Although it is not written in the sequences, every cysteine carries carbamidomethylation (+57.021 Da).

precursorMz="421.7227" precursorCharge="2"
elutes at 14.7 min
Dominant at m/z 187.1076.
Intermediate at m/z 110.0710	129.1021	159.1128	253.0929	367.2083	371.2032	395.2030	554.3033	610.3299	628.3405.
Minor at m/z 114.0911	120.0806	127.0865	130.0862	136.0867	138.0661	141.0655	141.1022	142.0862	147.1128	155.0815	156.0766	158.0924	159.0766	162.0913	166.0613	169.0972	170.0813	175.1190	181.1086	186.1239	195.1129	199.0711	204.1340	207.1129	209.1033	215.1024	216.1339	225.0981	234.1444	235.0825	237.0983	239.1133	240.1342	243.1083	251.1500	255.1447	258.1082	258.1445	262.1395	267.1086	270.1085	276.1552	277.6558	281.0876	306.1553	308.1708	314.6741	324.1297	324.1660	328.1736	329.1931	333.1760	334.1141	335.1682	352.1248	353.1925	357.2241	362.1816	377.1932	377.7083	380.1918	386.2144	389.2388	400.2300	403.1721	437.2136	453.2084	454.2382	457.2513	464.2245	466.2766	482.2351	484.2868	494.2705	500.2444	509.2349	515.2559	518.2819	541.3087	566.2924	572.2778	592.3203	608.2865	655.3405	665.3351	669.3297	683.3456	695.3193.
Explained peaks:
  110.0710 Imm-H
  129.1021 y1-18
  130.0862 y1-17
  147.1128 y1
  187.1076 a2
  215.1024 b2
  216.1339 y2-18
  225.0981 internal HS
  234.1444 y2
  240.1342 internal SGL-18
  251.1500 internal LH
  258.1445 internal SGL
  308.1708 internal GLH
  314.6741 y6^2
  353.1925 y3-18
  371.2032 y3
  395.2030 internal SGLH
  466.2766 y4-18
  484.2868 y4
  541.3087 y5
  610.3299 y6-18
  628.3405 y6
Likeliest peptide: DVSGLHSK [99%]
Share of listed intensity explained: 51% | Source protein: Kinesin-like protein KIF11 (KIF11, P52732) | Protein positions: 509-516

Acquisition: Organism: Homo sapiens. The sample: clinical group: histologically normal; time: adult; material: ovary; extract: SDS-PAGE gel protein fractionation; method: gel fractionation, LTQ Orbitrap Elite; fraction: 07. The proteins underwent trypsin digestion. Ion dissociation was performed by HCD.